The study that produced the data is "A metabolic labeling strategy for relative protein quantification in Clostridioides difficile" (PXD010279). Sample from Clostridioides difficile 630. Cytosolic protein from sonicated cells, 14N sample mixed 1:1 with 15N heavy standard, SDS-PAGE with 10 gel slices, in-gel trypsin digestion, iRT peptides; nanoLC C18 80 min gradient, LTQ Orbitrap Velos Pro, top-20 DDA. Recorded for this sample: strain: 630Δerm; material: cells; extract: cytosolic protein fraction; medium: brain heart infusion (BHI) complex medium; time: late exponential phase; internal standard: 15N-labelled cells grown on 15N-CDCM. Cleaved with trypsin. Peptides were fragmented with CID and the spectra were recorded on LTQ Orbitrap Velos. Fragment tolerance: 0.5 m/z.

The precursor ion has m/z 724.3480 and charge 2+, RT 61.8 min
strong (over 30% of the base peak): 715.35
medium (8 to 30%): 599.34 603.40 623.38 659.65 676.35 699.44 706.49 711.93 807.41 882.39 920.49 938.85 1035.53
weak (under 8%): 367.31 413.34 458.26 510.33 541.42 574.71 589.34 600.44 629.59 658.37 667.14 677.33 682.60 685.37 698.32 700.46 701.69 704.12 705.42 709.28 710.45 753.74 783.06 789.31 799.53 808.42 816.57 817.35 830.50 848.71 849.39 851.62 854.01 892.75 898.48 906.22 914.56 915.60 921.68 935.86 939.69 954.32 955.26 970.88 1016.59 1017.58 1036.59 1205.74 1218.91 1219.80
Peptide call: ELGIDLMSMSSHK (99%)
Modified residues: none | Elemental formula: C60H102N16O21S2 | Mass error: -2.2 ppm | Matched intensity: 51% | Backbone bonds with an ion: 7 of 12 | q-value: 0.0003 | Protein match: Cysteine desulfurase IscS (iscS2, Q18BE4) | Protein positions: 193-205 | Stretches of unproven order: E1-L2, G3-I4, S10-K13
Fragment assignments: b_4 at 413.34, y_4 at 458.26, b_5-H2O at 510.33, y_5 at 589.34, y_11++ at 603.40, b_6-H2O at 623.38, y_6-H2O at 658.37, y_6 at 676.35, y_6 M+1 at 677.33, parent-H2O++ at 715.35, y_7-H2O at 789.31, y_7 at 807.41, y_7 M+1 at 808.42, y_8 at 920.49, y_8 M+1 at 921.68, y_9 at 1035.53, y_9 M+1 at 1036.59, y_11 at 1205.74